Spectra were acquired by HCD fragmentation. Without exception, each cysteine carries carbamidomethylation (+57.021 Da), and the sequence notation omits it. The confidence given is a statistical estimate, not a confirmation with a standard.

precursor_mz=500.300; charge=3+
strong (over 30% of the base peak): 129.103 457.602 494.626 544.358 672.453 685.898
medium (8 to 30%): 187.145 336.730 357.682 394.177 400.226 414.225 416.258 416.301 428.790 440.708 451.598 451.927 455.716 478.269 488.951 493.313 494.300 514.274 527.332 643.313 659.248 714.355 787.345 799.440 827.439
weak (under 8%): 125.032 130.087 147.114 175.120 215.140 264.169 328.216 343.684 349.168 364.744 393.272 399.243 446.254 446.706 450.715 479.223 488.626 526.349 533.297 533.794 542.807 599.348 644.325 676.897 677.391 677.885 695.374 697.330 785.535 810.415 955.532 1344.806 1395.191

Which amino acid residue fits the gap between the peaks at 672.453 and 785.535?
Difference 113.082, in line with leucine or isoleucine (L/I) (residue mass 113.084).

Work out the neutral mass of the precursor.
From (m/z − 1.00728) × 3 we get 1497.878 Da.

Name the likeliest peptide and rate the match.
{"KNRDEAIKQLRK": "confident"}

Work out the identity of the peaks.
ion	m/z
y1-H2O	129.103
y1-NH3	130.087
y1	147.114
y4-NH3 2+	264.169
y5-NH3 2+	328.216
y5 2+	336.730
b6-NH3 2+	349.168
b6 2+	357.682
y6 2+	393.272
b3	399.243
b7 2+	414.225
y3	416.301
y7 2+	428.790
y11 3+	457.602
b8 2+	478.269
y8 2+	493.313
precursor-H2O 3+	494.300
precursor-NH3 3+	494.626
b4	514.274
y4-H2O	526.349
y4-NH3	527.332
b9-H2O 2+	533.297
b9-H2O 2+ 13C	533.794
y4	544.358
b5	643.313
y5	672.453
b11 2+	676.897
y11-NH3 2+	677.391
y11 2+	685.898
b6-NH3	697.330
b6	714.355
y6	785.535
a7	799.440
b7-NH3	810.415
b7	827.439
b8	955.532